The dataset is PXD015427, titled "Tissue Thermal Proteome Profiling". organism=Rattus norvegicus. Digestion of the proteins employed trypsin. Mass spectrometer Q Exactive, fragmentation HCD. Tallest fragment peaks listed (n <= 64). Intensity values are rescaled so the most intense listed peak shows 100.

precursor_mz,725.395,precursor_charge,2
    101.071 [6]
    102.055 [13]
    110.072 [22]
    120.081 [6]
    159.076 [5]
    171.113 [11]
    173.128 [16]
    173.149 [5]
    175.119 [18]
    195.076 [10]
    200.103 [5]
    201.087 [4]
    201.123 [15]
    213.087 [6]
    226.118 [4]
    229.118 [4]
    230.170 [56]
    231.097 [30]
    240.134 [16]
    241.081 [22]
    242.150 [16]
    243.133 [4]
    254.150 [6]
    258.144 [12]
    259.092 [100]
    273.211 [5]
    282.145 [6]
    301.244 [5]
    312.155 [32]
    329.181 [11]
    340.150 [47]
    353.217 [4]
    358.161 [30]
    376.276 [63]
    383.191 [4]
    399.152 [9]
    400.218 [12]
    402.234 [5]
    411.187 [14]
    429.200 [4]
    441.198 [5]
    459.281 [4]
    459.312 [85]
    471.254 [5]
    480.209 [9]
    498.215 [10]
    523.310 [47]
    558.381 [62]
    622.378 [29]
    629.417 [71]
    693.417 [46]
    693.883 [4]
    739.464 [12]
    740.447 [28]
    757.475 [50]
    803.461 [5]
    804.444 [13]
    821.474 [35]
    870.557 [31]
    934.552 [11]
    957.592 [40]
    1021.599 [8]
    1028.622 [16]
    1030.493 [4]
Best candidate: EEVASLQAVM[Oxidation]K[TMT6plex], 99%
Mods: oxidation on M10 and a TMT 6/10/11-plex tag on K11
Formula: C59[13C]4H109N14[15N]O21S
Explained intensity: 82%
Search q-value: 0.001
Protein match: Rab GTPase-binding effector protein 1 (Rabep1, O35550)
Location: 112-122
Observed mass: 1448.775 Da
What each peak is: 376.276 y1; 523.310 y2; 622.378 y3; 693.417 y4; 821.474 y5; 934.552 y6; 1021.599 y7; 259.092 b2; 358.161 b3; 429.200 b4; 459.312 y2-CH4SO; 558.381 y3-CH4SO; 629.417 y4-CH4SO; 757.475 y5-CH4SO; 804.444 y5-NH3; 870.557 y6-CH4SO; 957.592 y7-CH4SO; 1028.622 y8-CH4SO; 241.081 b2-H2O; 340.150 b3-H2O; 411.187 b4-H2O; 498.215 b5-H2O; 102.055 a1; 231.097 a2; 159.076 internal AS; 171.113 internal VA; 173.128 internal SL-CO; 200.103 internal QA; 201.123 internal SL; 229.118 internal EV; 240.134 internal VAS-H2O; 242.150 internal LQ; 258.144 internal VAS; 329.181 internal SLQ; 400.218 internal ASLQ; 101.071 immonium Q; 230.170 cleaved tag